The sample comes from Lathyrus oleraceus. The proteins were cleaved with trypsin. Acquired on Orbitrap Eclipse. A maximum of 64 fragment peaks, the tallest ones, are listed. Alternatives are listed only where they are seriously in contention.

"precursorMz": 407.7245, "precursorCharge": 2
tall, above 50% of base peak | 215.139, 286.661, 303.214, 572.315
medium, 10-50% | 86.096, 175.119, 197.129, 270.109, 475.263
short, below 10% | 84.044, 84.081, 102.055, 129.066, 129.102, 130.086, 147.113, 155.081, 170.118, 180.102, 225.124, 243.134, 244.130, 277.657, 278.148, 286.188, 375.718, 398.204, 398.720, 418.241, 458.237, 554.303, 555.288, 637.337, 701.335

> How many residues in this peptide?
It has 7 residues.

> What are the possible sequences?
* EIPGDKR 99%

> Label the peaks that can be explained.
y5(2+) at 286.661; y5 at 572.315; a2 at 215.139; y2 at 303.214; y4 at 475.263; immonium L/I at 86.096; y1 at 175.119; int(PGD) at 270.109; y5-NH3 at 555.288; y3 at 418.241; b2 at 243.134; immonium E-H2O at 84.044; immonium K-NH3 at 84.081; a1 at 102.055; int(PGDK) at 398.204; precursor-H2O(2+) at 398.720; b2-H2O at 225.124; y5-H2O at 554.303; y5-H2O(2+) at 277.657; y2-NH3 at 286.188; int(PG) at 155.081; y4-NH3 at 458.237; y5-NH3(2+) at 278.148; int(DK) at 244.130

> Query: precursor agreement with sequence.
Taking 407.7245 as the calculated m/z, the error equals 0.0 ppm.